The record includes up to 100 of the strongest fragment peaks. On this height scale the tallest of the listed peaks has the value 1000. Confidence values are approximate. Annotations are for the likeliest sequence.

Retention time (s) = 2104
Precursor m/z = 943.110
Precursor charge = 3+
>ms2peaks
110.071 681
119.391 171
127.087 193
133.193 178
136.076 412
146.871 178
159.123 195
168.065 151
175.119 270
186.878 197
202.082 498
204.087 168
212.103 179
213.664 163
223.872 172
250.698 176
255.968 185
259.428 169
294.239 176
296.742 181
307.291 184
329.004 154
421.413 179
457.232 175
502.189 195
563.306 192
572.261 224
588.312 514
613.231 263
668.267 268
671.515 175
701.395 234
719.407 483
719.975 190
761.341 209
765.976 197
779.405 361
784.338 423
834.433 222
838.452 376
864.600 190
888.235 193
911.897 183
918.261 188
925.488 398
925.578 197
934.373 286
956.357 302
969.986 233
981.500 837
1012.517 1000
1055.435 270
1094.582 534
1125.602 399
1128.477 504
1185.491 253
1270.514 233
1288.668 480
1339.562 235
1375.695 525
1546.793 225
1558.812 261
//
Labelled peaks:
110.071: imm(H)
175.119: y(1)
202.082: b(2)
588.312: y(6)-H2O
668.267: b(6)
701.395: y(7)-H2O
719.407: y(7)
779.405: y(15) 2+
834.433: y(8)
956.357: b(8)
981.500: y(9)
1094.582: y(10)
1270.514: b(11)
1288.668: y(12)
Best hit: SNVHDDC[Carbamidomethyl]QVTNPATGHLFDLSSLSGR
Estimated confidence: 0.90
Competing matches: none in contention
Modifications: carbamidomethylation on C7; Monoisotopic mass: 2826.2991 Da; Backbone bonds with an ion: 10 of 25; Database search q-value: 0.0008
Likely also present: NWRDPDQTDGPGLSYLSSHIANVER/3 at m/z 943.12, with b(3) 457.232, b(4) 572.261, b(6) 784.338, y(7) 838.452, y(8) 925.488, y(9) 1012.517, y(10) 1125.602, b(9) 1128.477, b(10) 1185.491, b(12) 1339.562, y(12) 1375.695

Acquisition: Peptides were generated by digestion with trypsin. Measured on Q Exactive.